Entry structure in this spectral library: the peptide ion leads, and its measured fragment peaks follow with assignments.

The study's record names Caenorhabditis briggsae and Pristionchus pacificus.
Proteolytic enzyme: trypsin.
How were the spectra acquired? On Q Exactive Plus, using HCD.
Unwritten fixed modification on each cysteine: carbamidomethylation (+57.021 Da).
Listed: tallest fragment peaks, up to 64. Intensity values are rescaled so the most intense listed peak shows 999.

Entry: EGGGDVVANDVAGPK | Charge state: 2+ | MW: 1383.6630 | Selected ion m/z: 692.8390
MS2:
96.721 : 34
101.072 : 47
102.056 : 38 a1+
120.081 : 74
127.087 : 27
129.103 : 62 y1-H2O+
136.076 : 29
147.113 : 78 y1+
169.061 : 56 b2-H2O+
175.119 : 28
187.071 : 43 b2+
187.108 : 28
198.087 : 76
226.082 : 34 b3-H2O+
229.118 : 29
230.077 : 88 internal ND
233.132 : 49
244.166 : 40 y2+
247.145 : 34
255.109 : 49
260.197 : 106
261.127 : 42
283.104 : 114 b4-H2O+
287.099 : 60 internal GGGD
301.115 : 29 b4+
301.152 : 31
301.188 : 154 y3+
329.144 : 46 internal NDV
352.126 : 78
370.135 : 62
372.224 : 102 y4+
380.120 : 33
386.169 : 57
398.131 : 734 b5-H2O+
416.142 : 142 b5+
433.212 : 71
435.188 : 36
446.261 : 30
451.195 : 56
469.205 : 232
470.196 : 74
471.294 : 66 y5+
479.190 : 31
487.218 : 104 a6+
497.200 : 298 b6-H2O+
515.210 : 153 b6+
518.297 : 31
550.260 : 44
586.309 : 53
596.264 : 60 b7-H2O+
614.278 : 55 b7+
671.992 : 62
672.320 : 47
675.349 : 37
683.332 : 27 y7-NH3+
684.349 : 58
700.363 : 223 y7+
771.400 : 999 y8+
824.409 : 48
870.469 : 919 y9+
969.535 : 201 y10+
1084.567 : 66 y11+
1125.512 : 38
1141.589 : 36 y12+
Reliability: high, 99%

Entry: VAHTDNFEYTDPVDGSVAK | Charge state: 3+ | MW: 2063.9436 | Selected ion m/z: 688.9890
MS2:
147.113 : 79 y1+
169.134 : 103 internal PV-CO
175.119 : 34
197.128 : 65 internal PV
201.124 : 47 y2-NH3+
210.025 : 43
217.082 : 78 internal TD
218.150 : 58 y2+
237.123 : 56 internal YT-CO
247.108 : 67 internal YT-H2O
249.159 : 84
263.139 : 52
265.119 : 78 internal YT
277.118 : 46 internal FE
277.155 : 77
308.172 : 63 b3+
312.156 : 58 internal DPV
354.080 : 52
362.135 : 91 internal YTD-H2O
364.187 : 44
370.671 : 46
379.187 : 70
380.145 : 52 internal YTD
384.671 : 38 b7-NH3++
386.714 : 618 y8++
444.226 : 80 y9++
449.191 : 69 b8-NH3++
457.704 : 115 b8++
461.273 : 128 y5+
537.268 : 48
539.233 : 61 b9++
567.275 : 34 y11-H2O++
576.299 : 231 y6+
580.757 : 40 b10-H2O++
590.258 : 42
621.267 : 44 b6-NH3+
626.303 : 37
638.287 : 149 b6+
675.368 : 112 y7+
680.826 : 58
682.995 : 46
683.321 : 36 prec-NH3+++
767.338 : 43 b7-H2O+
768.342 : 45
772.421 : 999 y8+
785.359 : 264 b7+
827.432 : 49
884.449 : 69
886.410 : 49 a8+
887.449 : 331 y9+
896.387 : 55 b8-H2O+
897.376 : 50 b8-NH3+
898.387 : 50 b8-NH3+ isotope
914.401 : 694 b8+
986.417 : 47
988.498 : 240 y10+
1049.469 : 33 a9+
1077.458 : 153 b9+
1099.500 : 54
1109.497 : 37
1116.542 : 56
1151.554 : 125 y11+
1275.525 : 40 b11-H2O+
1293.538 : 124 b11+
Reliability: high, 99%

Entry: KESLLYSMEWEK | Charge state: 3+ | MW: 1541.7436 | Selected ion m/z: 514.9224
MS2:
110.072 : 24
119.050 : 42
120.081 : 57
129.102 : 97 y1-H2O+
130.065 : 18
130.087 : 51 y1-NH3+
136.076 : 999 imm(Y)
143.081 : 66
147.113 : 107 y1+
159.092 : 70 imm(W)
173.129 : 21 internal SL-CO
175.119 : 40
191.085 : 79 internal SM-CO
197.165 : 49
199.144 : 23
201.124 : 46 internal SL
219.081 : 39 internal SM
223.108 : 50 y3-NH3++
233.094 : 18 internal ME-CO
240.135 : 43 b2-H2O+
241.097 : 32
251.102 : 77 internal YS
258.145 : 152 b2+
261.092 : 23 internal ME
276.156 : 57 y2+
298.119 : 25 internal EW-H2O
312.156 : 21 internal ESL-H2O
316.129 : 49 internal EW
330.166 : 25 internal ESL
345.178 : 17 b3+
348.122 : 41 internal SME
353.219 : 16
361.664 : 22 y5++
371.229 : 42
378.712 : 16
405.180 : 19 y6++
429.741 : 17
430.265 : 26 a4+
440.252 : 32 b4-H2O+
441.237 : 21 b4-NH3+
458.261 : 192 b4+
462.236 : 138 y3+
473.256 : 17
501.269 : 16
508.917 : 25 prec-H2O+++
534.202 : 16 internal SMEW
543.351 : 71 a5+
553.340 : 58 b5-H2O+
554.332 : 19
571.346 : 343 b5+
573.268 : 64 y4-H2O+
576.218 : 17
591.278 : 190 y4+
663.243 : 17
722.318 : 193 y5+
734.410 : 73 b6+
751.335 : 39
756.416 : 24
791.337 : 25 y6-H2O+
803.430 : 24 b7-H2O+
809.350 : 381 y6+
821.442 : 32 b7+
954.403 : 45 y7-H2O+
972.417 : 116 y7+
Reliability: high, 99%

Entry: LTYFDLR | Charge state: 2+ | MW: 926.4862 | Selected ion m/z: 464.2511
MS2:
70.066 : 23
72.082 : 33
74.061 : 33 imm(T)
79.259 : 12
79.264 : 19
84.081 : 10
86.097 : 999 imm(L/I)
91.058 : 12
96.464 : 14
120.081 : 49 imm(F)
125.108 : 51
129.103 : 12
136.076 : 345 imm(Y)
142.123 : 150
152.107 : 72
169.134 : 72
175.119 : 68 y1+
187.144 : 416 a2+
197.129 : 52 b2-H2O+
215.139 : 244 b2+
237.123 : 63 internal TY-CO
245.164 : 14
247.108 : 18 internal TY-H2O
265.119 : 22 internal TY
271.177 : 15 y2-NH3+
283.144 : 45 internal YF-CO
288.203 : 467 y2+
311.139 : 15 internal YF
357.185 : 31 y5++
359.029 : 13
360.030 : 18
360.192 : 28 b3-H2O+
361.026 : 58
403.230 : 83 y3+
407.708 : 11 y6++
426.167 : 19 internal YFD
431.086 : 52
455.246 : 14 prec-H2O++
550.299 : 195 y4+
713.362 : 504 y5+
796.391 : 19
814.409 : 244 y6+
824.392 : 43
Reliability: high, 99%